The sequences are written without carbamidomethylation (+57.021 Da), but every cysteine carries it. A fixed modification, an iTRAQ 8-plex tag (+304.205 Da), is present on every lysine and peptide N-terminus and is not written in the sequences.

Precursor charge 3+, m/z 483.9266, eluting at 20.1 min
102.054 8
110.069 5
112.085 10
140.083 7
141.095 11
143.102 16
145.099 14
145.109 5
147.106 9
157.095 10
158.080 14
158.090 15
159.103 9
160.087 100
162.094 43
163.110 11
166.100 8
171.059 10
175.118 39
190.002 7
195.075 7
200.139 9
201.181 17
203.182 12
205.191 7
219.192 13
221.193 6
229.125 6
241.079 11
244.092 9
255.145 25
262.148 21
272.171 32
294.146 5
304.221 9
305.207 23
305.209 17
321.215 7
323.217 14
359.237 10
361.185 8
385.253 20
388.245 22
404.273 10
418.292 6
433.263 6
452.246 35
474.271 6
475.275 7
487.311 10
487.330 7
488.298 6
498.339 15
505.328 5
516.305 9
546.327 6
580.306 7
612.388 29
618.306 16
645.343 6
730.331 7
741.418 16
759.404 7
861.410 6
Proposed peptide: M[Oxidation]QEENIIPR (confident)
Mods: oxidation on M1 | Observed mass: 1448.758 Da
Fragment ions: 175.12: y1, 272.17: y2, 385.25: y3, 498.34: y4, 612.39: y5, 741.42: y6, 452.25: b1, 580.31: b2, 158.09: y1-17, 255.15: y2-17, 516.31: b2-64, 102.05: imm E, 112.09: imm R-17, 305.21: whole tag

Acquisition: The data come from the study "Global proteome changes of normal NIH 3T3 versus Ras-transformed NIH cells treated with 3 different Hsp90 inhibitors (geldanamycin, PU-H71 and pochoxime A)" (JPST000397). Sample source (organism): Mus musculus. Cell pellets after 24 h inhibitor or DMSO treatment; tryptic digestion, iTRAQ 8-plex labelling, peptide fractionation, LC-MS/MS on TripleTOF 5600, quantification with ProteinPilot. Conditions of this sample: material: cultured fibroblast cells; time: 24 h treatment; medium: DMEM with 10% fetal bovine serum; mixed in run: normal NIH-3T3 and Ras-transformed NIH-3T3 cells treated with vehicle (DMSO), geldanamycin, PU-H71 or pochoxime A. The protease here was trypsin. These spectra were measured on TripleTOF 5600.